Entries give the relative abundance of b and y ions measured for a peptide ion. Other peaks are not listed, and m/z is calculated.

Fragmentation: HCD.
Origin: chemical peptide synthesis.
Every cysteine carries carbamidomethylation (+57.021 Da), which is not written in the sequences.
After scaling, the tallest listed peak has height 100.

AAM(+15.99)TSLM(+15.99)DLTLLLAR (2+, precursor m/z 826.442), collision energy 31
143.081   15 (b_2) / 175.119   38 (y_1) / 246.156   64 (y_2) / 290.117   59 (b_3) / 359.240   91 (y_3) / 391.165   28 (b_4)
472.324   58 (y_4) / 478.197   16 (b_5) / 585.408   30 (y_5) / 686.456   63 (y_6) / 755.404   17 (y_13 2+) / 799.540   42 (y_7)
914.567   100 (y_8) / 1061.602   100 (y_9) / 1174.686   85 (y_10) / 1261.718   78 (y_11) / 1362.766   62 (y_12)

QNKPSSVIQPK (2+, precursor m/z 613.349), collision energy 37
147.113   18 (y_1) / 243.109   8 (b_2) / 244.166   100 (y_2) / 336.208   1 (y_6 2+) / 371.198   31 (b_7 2+) / 372.224   11 (y_3)
428.250   5 (y_8 2+) / 485.308   11 (y_4) / 492.298   5 (y_9 2+) / 584.377   6 (y_5) / 671.409   5 (y_6) / 758.441   11 (y_7)
854.473   5 (b_8) / 855.493   74 (y_8) / 982.532   2 (b_9) / 983.588   8 (y_9) / 1097.631   2 (y_10)

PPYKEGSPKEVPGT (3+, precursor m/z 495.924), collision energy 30
120.066   46 (y_1) / 177.087   3 (y_2) / 195.113   2 (b_2) / 274.140   58 (y_3) / 364.203   3 (y_7 2+) / 380.187   3 (b_7 2+)
486.271   5 (b_4) / 492.761   12 (b_9 2+) / 557.282   32 (b_10 2+) / 606.817   100 (b_11 2+) / 615.314   3 (b_5) / 646.330   4 (y_12 2+)
655.343   6 (b_12 2+) / 683.854   48 (b_13 2+) / 694.856   25 (y_13 2+) / 759.367   6 (b_7) / 871.452   4 (y_9)

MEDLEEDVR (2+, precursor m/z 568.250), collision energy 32
175.119   10 (y_1) / 261.090   29 (b_2) / 274.187   69 (y_2) / 376.117   36 (b_3) / 389.214   9 (y_3) / 489.201   2 (b_4)
518.257   19 (y_4) / 647.299   43 (y_5) / 760.384   34 (y_6) / 875.411   100 (y_7) / 1004.453   39 (y_8)

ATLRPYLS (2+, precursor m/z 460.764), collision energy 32
106.050   34 (y_1) / 173.092   10 (b_2) / 219.134   8 (y_2) / 221.642   1 (b_4 2+) / 270.169   7 (b_5 2+) / 351.700   3 (b_6 2+)
408.242   3 (b_7 2+) / 425.245   1 (y_7 2+) / 442.277   20 (b_4) / 479.250   4 (y_4) / 539.330   3 (b_5) / 635.351   10 (y_5)
702.393   100 (b_6) / 748.435   41 (y_6) / 815.477   23 (b_7) / 849.483   9 (y_7)